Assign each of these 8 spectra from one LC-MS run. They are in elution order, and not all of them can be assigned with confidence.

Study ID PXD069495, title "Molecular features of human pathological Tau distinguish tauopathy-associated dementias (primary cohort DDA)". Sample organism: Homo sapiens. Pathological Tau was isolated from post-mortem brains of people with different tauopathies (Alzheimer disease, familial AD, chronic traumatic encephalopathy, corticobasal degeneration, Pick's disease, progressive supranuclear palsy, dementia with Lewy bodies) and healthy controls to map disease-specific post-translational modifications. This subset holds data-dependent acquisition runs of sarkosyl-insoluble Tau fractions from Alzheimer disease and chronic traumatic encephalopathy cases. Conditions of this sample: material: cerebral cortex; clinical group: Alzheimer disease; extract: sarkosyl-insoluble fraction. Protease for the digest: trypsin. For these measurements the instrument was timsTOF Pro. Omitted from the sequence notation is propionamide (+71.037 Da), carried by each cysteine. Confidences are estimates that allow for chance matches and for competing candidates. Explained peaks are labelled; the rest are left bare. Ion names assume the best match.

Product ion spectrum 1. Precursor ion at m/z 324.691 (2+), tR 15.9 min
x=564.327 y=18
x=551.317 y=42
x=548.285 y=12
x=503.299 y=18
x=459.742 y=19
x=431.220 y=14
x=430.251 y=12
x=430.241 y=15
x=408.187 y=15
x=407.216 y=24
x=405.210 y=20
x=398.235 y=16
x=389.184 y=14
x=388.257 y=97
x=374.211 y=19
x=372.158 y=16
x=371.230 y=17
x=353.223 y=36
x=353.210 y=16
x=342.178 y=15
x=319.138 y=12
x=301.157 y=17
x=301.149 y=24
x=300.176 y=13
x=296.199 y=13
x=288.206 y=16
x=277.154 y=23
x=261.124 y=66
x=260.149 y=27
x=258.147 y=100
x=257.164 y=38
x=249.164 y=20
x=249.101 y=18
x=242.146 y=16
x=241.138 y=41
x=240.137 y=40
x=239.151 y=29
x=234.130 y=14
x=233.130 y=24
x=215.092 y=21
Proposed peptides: not identified
Neutral mass: 647.367 Da

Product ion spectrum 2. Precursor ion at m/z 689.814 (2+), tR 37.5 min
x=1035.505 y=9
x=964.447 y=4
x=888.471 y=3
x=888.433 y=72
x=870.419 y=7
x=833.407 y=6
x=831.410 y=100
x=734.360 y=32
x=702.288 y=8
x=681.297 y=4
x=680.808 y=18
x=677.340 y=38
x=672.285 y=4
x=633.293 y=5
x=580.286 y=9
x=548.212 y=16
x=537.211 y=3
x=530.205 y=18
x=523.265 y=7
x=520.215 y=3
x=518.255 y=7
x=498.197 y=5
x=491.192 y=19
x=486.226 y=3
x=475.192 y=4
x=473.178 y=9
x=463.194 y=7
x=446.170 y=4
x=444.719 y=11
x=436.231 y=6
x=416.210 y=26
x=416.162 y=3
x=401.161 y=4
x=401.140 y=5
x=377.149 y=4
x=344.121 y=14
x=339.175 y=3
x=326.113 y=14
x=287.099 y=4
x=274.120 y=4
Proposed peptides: unknown
Neutral mass: 1377.613 Da

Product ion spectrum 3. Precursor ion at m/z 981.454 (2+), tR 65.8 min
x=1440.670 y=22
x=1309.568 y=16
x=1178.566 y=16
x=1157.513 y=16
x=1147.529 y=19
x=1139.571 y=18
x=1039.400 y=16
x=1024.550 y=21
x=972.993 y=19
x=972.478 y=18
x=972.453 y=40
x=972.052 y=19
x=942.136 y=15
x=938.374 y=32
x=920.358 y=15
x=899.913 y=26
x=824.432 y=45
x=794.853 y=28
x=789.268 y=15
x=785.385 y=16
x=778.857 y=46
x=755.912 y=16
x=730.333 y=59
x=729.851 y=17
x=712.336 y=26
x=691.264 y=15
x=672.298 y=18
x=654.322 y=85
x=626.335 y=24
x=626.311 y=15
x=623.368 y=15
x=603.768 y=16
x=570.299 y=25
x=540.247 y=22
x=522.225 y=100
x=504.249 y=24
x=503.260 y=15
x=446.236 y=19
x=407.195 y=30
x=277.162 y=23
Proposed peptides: unknown
Neutral mass: 1960.893 Da

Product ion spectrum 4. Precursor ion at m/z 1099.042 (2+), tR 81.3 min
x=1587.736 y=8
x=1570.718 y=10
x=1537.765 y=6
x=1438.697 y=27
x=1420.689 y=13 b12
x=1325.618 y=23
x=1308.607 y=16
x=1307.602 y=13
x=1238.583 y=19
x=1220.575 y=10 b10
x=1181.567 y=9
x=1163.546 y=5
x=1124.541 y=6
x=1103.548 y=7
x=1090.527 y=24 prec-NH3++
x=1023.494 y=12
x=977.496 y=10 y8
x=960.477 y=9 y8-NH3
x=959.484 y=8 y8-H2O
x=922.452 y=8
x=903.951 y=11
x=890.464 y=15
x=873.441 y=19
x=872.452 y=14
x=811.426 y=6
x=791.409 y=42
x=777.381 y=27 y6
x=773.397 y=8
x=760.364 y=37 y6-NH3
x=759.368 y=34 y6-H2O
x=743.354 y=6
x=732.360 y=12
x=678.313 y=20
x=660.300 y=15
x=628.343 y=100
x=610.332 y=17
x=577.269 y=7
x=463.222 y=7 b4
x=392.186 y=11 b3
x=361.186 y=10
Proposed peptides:
#1 VYEARLTEEETVCLDLDK: 30%
#2 ELENSLHEAKESAMHKESK: 10%
More than one peptide fits the precursor and some of the fragments.
Neutral mass: 2196.069 Da

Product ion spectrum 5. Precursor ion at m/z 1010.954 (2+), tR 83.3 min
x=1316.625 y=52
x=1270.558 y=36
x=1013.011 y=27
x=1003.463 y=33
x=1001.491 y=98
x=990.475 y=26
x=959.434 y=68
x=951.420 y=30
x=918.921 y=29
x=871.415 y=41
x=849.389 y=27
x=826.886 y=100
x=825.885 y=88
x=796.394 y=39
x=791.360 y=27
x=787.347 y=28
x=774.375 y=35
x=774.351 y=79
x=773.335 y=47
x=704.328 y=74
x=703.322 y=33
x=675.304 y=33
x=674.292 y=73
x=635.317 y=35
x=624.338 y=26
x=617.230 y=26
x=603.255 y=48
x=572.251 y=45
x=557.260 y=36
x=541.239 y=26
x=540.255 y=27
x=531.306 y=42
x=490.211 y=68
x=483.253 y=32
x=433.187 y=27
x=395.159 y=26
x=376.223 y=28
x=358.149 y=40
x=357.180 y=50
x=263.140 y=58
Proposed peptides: not identified
Neutral mass: 2019.893 Da

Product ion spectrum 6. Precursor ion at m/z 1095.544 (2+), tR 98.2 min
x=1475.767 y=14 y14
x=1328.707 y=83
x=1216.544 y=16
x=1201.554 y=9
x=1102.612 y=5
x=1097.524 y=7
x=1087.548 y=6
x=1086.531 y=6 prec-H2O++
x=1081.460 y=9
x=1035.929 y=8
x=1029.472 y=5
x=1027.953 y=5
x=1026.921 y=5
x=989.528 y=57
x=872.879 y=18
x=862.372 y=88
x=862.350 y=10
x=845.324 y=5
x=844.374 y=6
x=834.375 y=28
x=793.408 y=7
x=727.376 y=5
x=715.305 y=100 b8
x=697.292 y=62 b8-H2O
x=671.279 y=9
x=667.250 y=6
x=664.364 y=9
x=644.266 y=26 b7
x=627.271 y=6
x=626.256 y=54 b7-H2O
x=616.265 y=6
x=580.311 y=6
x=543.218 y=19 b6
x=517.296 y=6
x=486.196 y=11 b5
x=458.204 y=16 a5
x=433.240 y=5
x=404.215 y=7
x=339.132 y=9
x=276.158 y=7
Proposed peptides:
#1 APGMEGTAALHGDSPARPQQAK: 55%
Neutral mass: 2189.073 Da

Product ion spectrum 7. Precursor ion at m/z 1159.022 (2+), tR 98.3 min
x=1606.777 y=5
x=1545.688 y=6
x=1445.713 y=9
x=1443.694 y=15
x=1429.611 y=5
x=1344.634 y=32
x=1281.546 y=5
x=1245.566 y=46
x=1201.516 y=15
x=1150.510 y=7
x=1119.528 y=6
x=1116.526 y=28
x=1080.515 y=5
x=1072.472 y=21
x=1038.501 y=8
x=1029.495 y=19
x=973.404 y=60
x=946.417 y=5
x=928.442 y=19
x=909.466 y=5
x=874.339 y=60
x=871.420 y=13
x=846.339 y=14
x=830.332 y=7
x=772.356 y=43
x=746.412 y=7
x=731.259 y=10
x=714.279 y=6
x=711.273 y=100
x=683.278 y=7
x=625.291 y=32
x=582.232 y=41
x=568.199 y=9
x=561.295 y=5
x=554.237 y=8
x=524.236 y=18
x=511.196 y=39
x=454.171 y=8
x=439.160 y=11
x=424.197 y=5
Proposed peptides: none found
Neutral mass: 2316.029 Da

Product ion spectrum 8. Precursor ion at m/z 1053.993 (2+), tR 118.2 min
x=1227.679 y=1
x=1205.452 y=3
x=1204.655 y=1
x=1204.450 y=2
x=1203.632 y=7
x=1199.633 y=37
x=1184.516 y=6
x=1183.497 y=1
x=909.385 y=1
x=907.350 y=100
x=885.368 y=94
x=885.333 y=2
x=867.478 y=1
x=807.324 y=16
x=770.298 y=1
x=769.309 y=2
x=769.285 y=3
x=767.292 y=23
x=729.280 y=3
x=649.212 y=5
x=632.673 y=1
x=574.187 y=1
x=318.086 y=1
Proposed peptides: unknown
Neutral mass: 2105.971 Da